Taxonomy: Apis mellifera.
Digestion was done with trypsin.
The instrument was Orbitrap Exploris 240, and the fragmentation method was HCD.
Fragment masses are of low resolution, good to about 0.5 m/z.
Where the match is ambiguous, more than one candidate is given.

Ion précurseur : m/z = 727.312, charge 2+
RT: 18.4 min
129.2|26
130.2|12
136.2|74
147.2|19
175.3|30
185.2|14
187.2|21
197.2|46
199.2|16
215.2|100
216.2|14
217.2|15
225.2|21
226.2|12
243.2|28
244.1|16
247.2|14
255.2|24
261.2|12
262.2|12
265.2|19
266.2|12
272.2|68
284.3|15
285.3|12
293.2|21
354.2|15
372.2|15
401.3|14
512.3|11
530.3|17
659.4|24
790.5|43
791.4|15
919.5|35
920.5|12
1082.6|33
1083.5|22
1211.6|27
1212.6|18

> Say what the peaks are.
immonium Y 136.2
y1 175.3
a2 215.2
b2-H2O 225.2
b2 243.2
y2-NH3 255.2
y2 272.2
b3-H2O 354.2
b3 372.2
y3 401.3
y4-H2O 512.3
y4 530.3
y5 659.4
y6 790.5
y6 M+1 791.4
y7 919.5
y7 M+1 920.5
y8 1082.6
y8 M+1 1083.5
y9 1211.6
y9 M+1 1212.6

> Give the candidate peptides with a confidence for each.
EIEYEMEEEPR (very high, 99%)

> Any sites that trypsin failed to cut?
Zero.

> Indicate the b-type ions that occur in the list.
b2 and b3.

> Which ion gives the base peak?
What appears at m/z 215.2 is a2, namely the first 2 residues (EI), charge 1+, minus CO.